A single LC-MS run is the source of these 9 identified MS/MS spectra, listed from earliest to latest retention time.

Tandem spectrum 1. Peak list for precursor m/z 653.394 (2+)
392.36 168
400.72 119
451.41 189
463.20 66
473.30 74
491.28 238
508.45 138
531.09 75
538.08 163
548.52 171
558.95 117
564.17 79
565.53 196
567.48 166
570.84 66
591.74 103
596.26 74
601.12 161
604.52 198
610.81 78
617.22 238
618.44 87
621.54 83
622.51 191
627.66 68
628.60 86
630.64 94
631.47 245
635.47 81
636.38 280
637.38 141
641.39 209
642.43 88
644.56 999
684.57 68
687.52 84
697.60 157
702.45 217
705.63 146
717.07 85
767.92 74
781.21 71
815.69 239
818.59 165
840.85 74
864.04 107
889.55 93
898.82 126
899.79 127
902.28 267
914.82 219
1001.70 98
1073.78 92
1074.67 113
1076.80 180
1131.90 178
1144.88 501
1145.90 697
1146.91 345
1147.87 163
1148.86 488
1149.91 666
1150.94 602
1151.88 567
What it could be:
1. [+304.2071]-SVLTLANAGR - 99%
Matched peaks:
precursor-H2O^2 644.56
y8 815.69
b2 491.28
y9 914.82
y7 702.45
b3 604.52
b9 1131.90
b1 392.36
b5 818.59
b4 705.63
b8 1074.67
b6 889.55
b4-H2O 687.52
b2-H2O 473.30
y7-H2O 684.57

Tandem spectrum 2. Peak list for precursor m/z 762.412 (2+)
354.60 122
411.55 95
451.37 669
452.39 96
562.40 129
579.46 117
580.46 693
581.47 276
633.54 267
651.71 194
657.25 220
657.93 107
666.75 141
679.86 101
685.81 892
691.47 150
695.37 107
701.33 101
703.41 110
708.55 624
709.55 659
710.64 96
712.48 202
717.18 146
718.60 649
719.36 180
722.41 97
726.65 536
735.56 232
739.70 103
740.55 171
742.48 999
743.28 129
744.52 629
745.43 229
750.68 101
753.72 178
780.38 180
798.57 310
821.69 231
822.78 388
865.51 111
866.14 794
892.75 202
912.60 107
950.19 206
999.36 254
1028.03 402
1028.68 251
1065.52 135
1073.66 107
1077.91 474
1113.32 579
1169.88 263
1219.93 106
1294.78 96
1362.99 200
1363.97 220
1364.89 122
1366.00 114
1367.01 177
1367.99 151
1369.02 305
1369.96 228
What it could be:
1. [+304.2071]-C[+57.0215]FADFQK[+304.2071] - 90%
Matched peaks:
y1 451.37
y3-H2O 708.55
y3 726.65
b4 798.57
b4-H2O 780.38
precursor-H2O^2 753.72
y2-NH3 562.40
y2 579.46
y5 912.60
b6 1073.66
y1+i 452.39

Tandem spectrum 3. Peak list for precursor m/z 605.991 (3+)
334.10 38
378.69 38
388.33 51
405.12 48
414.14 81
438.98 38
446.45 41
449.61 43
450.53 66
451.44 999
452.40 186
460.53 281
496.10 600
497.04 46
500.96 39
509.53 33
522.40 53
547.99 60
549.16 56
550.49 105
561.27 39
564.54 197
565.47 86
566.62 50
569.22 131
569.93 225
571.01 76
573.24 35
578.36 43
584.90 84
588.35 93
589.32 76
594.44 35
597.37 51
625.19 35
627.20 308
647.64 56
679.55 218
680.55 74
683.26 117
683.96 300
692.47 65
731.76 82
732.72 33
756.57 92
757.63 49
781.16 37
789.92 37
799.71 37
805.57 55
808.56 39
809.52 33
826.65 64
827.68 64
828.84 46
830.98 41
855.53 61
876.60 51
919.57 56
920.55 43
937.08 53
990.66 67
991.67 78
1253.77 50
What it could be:
1. [+304.2071]-YC[+57.0215]QYAFDLK[+304.2071] - 99%
Matched peaks:
y1 451.44
b5^2 496.10
b7^2 627.20
b4^2 460.53
y3 679.55
y2 564.54
y1+i 452.40
b6^2 569.22
b8^2 683.26
b3 756.57
y2+i 565.47
y4^2 414.14
y3+i 680.55
b5 990.66
y4 826.65
b4 919.57
b3+i 757.63
y5^2 449.61
y4-H2O 808.56

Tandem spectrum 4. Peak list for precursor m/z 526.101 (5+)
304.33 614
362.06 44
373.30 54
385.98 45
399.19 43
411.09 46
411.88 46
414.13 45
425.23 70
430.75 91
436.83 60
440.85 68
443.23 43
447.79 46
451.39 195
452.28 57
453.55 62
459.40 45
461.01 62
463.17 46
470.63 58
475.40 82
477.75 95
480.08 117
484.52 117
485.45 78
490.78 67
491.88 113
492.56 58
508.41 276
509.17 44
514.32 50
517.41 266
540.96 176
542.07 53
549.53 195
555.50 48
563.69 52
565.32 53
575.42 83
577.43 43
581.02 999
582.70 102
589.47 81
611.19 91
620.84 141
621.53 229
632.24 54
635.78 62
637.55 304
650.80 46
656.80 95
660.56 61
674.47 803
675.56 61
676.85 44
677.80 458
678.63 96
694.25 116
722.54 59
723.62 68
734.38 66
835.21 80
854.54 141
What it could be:
1. [+304.2071]-GVAGAHGLLC[+57.0215]LLSDHVDK[+304.2071]R - 99%
Matched peaks:
y7^2 581.02
y2^2 304.33
b11^2 677.80
y8^2 637.55
b9^2 540.96
b7 854.54
b10^2 620.84
y5^2 480.08
b8^2 484.52
y9^2 694.25
b4 or y2-H2O 589.47
y3 722.54

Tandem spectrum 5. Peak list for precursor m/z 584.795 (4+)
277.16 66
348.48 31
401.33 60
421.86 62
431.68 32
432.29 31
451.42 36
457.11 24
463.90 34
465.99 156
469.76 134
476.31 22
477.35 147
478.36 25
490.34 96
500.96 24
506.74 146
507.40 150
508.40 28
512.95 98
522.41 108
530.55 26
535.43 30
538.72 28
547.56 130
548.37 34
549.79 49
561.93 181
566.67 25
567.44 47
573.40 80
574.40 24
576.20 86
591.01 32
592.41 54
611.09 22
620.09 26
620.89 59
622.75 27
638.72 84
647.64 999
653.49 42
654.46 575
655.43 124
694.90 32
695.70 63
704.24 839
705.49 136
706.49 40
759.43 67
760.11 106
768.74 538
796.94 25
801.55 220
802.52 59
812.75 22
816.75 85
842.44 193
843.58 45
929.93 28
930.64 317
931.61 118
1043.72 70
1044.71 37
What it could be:
1. [+304.2071]-SDFFELLSNHHLDSQSR - 99%
Matched peaks:
y11^2 647.64
y12^2 704.24
b3 654.46
y13^2 768.74
b13^2 or b5 930.64
b4 801.55
y7 842.44
y14^3 561.93
b5^2 465.99
b2 507.40
y4 477.35
y6 705.49
y12^3 469.76
y9^2 547.56
b3+i 655.43
b6^2 522.41
y13^3 512.95
y8^2 490.34
b11^2 816.75
b6 1043.72
y7^2 421.86
b4+i 802.52
y5 592.41
y7+i 843.58
y6+i 706.49
b6+i 1044.71
y10^2 591.01
b2+i 508.40
y4+i 478.36

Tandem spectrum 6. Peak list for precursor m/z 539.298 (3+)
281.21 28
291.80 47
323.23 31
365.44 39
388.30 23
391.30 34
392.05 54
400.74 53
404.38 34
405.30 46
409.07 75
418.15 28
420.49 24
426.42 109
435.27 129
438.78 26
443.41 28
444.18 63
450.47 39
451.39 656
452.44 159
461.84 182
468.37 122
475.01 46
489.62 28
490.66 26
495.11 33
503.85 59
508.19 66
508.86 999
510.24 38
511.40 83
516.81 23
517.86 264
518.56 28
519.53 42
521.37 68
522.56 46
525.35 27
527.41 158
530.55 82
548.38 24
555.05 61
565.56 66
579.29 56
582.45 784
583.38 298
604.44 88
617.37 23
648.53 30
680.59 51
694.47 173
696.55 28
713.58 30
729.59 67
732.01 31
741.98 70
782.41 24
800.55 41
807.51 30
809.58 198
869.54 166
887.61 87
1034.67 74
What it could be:
1. [+304.2071]-GGFFSSFMK[+304.2071] - 99%
Matched peaks:
b7-H2O^2 508.86
y2 582.45
y1 451.39
b7^2 517.86
b6-H2O 869.54
b6-H2O^2 435.27
b6 887.61
b7 1034.67
y3 729.59
b5 800.55
b4 713.58

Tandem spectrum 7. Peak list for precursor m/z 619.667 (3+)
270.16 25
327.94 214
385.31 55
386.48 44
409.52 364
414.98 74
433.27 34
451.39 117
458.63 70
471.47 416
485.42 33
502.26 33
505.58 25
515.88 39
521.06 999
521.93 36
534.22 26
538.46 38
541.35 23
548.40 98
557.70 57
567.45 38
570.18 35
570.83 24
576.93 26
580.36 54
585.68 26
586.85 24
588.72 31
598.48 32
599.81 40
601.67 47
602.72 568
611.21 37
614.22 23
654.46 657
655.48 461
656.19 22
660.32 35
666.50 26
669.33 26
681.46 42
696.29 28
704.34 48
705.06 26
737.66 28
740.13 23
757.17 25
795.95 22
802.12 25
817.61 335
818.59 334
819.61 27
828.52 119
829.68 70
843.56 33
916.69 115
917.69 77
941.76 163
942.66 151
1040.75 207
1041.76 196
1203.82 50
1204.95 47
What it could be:
1. [+304.2071]-FGGDFLVYPGDPLR - 99%
Matched peaks:
b7^2 521.06
y6 654.46
b8^2 602.72
b6^2 471.47
y7^2 409.52
y7 817.61
y6^2 327.94
b7 1040.75
b6 941.76
b5 828.52
y8 916.69
b3-H2O 548.40
y8+i 917.69
b5+i 829.68
y3 385.31
b8 1203.82
b8+i 1204.95
b4 681.46
a3 538.46

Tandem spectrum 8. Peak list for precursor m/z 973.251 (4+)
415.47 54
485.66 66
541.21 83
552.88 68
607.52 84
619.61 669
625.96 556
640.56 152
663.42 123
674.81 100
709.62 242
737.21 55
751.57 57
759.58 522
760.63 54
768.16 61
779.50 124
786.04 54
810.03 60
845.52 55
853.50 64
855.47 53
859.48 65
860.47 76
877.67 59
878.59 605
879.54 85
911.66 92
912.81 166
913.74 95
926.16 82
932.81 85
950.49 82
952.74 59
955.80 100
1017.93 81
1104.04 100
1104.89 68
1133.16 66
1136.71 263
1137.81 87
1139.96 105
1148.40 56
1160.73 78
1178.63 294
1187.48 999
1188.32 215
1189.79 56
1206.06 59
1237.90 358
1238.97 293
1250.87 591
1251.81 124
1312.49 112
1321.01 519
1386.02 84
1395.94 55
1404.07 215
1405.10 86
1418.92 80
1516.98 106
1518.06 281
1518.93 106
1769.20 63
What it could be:
1. [+304.2071]-GDGESQPQFPAVPLEPLPTTEGTPGLPLQQAEER - 90%
Matched peaks:
y22^2 1187.48
y11^2 619.61
b6 878.59
b9 1250.87
b9^2 625.96
b12^2 759.58
y25^2 1321.01
y11 1237.90
y11+i 1238.97
b12 1518.06
y17^2 912.81
b9+i 1251.81
b4 663.42
b12+i 1518.93
b10^2 674.81
b6+i 879.54
y19^2 1017.93
b11 1418.92
b6-H2O 860.47
b19^2 1133.16
y8-H2O 952.74
y13 1395.94
y3-H2O 415.47

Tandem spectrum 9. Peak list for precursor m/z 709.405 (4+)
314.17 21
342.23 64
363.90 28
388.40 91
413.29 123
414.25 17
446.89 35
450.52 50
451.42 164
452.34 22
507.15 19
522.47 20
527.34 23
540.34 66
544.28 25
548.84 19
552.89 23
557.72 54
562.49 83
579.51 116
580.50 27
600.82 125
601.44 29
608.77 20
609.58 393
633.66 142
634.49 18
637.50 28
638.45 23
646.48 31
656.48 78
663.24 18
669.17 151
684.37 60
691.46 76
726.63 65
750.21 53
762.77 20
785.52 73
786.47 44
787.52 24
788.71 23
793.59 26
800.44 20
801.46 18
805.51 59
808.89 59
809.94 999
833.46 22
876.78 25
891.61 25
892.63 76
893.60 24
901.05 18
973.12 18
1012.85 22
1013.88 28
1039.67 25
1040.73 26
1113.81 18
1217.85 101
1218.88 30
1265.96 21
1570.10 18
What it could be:
1. [+42.0106]-ADLANEEK[+304.2071]PAIAPPVFVFQK[+304.2071] - 99%
Matched peaks:
y12^2 809.94
b8^2 609.58
y1 451.42
y9^2 669.17
y8^2 633.66
b4 413.29
y2 579.51
b8 1217.85
y2-NH3 562.49
b6 656.48
y3 726.63
b3 342.23
b11^2 750.21
b8+i 1218.88
y3^2 363.90
y2+i 580.50
b5 527.34
y1+i 452.34
y8 1265.96
b12 1570.10
b4+i 414.25

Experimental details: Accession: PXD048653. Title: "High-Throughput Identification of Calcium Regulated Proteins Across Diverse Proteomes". Biological source: Homo sapiens. HEK293T lysate mixed with EGTA, CaCl2, MgCl2 or both, heated 42-62 °C, soluble fraction collected; reduced, alkylated, SP3 cleanup, LysC/trypsin digestion, TMTpro labelling, fractionation; Orbitrap Eclipse LC-MS/MS. Experimental condition: strain: HEK293T; material: cell lysate, soluble fraction after heating; treatment: thermal gradient 42-62 °C (PISA). The peptides result from digestion with trypsin. Precursors were fragmented using CID; instrument: Orbitrap Eclipse. Fragment m/z values are accurate only to about 0.5.